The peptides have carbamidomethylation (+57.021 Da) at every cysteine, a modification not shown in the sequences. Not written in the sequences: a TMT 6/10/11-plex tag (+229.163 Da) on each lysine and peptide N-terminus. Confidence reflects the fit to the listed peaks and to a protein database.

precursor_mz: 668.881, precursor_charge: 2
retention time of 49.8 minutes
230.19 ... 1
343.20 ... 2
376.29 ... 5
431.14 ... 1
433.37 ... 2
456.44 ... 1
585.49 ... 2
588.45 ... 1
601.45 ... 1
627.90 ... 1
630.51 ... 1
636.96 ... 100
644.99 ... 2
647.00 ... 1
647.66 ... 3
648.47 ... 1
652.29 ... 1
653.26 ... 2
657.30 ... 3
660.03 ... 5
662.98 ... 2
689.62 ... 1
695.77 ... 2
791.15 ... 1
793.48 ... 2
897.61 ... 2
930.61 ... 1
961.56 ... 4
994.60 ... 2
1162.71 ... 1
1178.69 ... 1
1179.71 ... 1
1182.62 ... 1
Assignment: ILEM(+15.99)NDK
Match confidence: 0.90
Next best: none
PTMs: oxidation on M4
Theoretical neutral mass: 1335.7474 Da
Share of listed intensity explained: 9%
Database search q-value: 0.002
From protein: MORC family CW-type zinc finger protein 3 (MORC3, Q14149)
Species: Homo sapiens
Residues whose order the peaks leave open: I1-D6
Identified fragments:
376.29  y1
961.56  b6
660.03  precursor-H2O^2

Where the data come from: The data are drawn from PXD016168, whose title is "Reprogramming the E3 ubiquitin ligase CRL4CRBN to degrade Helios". Source species: Homo sapiens. Recorded for this sample: run type: fraction series; strain: Jurkat; material: cells; health: T-cell acute lymphoblastic leukemia cell line; time: 4 hours; tmt channels: vehicle (DMSO) x3, ALV1 1 µM, ALV2 1 µM; fraction: 12. Proteolysis was carried out with trypsin. Instrument used: Orbitrap Fusion Lumos. Fragmentation used: CID. Expect fragment mass errors of up to 0.5 m/z.